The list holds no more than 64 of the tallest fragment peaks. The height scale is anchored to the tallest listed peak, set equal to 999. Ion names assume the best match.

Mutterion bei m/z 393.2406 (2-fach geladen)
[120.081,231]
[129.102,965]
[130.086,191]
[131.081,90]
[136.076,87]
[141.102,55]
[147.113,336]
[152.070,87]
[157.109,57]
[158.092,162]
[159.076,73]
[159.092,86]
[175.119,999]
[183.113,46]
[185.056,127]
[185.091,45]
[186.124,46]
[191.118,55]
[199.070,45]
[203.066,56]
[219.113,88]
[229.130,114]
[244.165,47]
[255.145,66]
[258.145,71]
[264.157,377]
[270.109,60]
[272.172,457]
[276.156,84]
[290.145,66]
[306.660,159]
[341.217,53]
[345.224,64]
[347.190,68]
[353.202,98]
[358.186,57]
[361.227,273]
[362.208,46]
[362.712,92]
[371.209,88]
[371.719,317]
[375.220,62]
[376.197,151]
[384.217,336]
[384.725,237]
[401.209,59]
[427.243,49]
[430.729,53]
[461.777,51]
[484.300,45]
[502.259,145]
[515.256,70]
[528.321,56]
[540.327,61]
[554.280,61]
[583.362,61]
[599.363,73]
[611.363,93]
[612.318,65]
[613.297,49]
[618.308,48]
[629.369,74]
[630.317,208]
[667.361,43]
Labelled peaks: 175.12 -> y1 | 629.37 -> y7 | 427.24 -> b5 | 540.33 -> b6 | 611.36 -> b7 | 157.11 -> y1-H2O | 158.09 -> y1-NH3 | 229.13 -> y2-NH3 | 384.73 -> p-NH3^2
Peptide candidates:
- RGAAALAR (95%)
Molecular formula: C32H60N14O9
Theoretical neutral mass: 784.4668 Da
Error: -0.2 ppm
Intensity explained: 21%
Bond coverage: 4 of 7
Measured neutral mass: 784.467 Da
Stretches of unproven order: G2-A5

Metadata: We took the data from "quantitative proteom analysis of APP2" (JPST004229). This one is from Arabidopsis thaliana. The protease used was trypsin. The peptide ions were fragmented by HCD; the mass spectrometer was Orbitrap Exploris 480.